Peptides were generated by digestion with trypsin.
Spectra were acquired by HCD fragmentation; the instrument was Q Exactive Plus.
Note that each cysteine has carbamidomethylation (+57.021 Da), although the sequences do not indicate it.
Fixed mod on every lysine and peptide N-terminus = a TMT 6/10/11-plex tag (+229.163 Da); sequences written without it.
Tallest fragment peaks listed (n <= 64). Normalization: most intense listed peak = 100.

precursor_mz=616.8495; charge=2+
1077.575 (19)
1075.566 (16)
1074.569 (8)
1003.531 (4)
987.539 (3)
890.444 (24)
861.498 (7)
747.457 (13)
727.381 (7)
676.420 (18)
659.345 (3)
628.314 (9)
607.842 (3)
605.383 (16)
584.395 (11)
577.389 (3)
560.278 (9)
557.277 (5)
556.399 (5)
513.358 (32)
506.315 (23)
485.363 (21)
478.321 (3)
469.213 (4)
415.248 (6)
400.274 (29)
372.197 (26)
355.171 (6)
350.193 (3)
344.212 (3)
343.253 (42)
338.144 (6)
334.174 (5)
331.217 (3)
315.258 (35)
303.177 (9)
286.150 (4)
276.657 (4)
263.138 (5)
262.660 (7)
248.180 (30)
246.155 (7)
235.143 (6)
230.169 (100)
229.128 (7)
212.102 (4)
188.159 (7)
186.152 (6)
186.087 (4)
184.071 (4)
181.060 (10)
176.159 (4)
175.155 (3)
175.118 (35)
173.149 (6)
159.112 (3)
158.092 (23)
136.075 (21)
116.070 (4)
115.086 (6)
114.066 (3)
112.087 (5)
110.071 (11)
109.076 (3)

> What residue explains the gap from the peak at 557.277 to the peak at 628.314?
It works out to 71.037, which fits alanine (A) (residue mass 71.037).

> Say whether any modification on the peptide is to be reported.
Yes. Reportable: dehydration on S7.

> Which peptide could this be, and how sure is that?
1. IYVAANS(-h2o)GAR | 0.90

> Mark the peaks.
- y1, 175.118
- y2, 246.155
- y3, 303.177
- y4, 372.197
- y6, 557.277
- y7, 628.314
- y8, 727.381
- y9, 890.444
- b1, 343.253
- b2, 506.315
- b3, 605.383
- b4, 676.420
- b5, 747.457
- b6, 861.498
- b8, 987.539
- y1-NH3, 158.092
- y2-NH3, 229.128
- y3-NH3, 286.150
- y4-NH3, 355.171
- y5-NH3, 469.213
- a1, 315.258
- a2, 478.321
- a3, 577.389
- parent-H2O++, 607.842
- NS(-h2o) internal, 184.071
- AN internal, 186.087
- YV-CO internal, 235.143
- YV internal, 263.138
- YVA internal, 334.174
- imm R-NH3, 112.087
- imm Y, 136.075
- intact tag, 230.169

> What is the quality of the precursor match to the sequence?
The error is -2.6 ppm, given a calculated m/z of 616.8511.

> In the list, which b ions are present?
b1, b2, b3, b4, b5, b6 and b8.

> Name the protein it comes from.
Acetyl-CoA carboxylase 1 (Acaca, Q5SWU9), residues 1713 to 1722.

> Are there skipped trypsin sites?
No.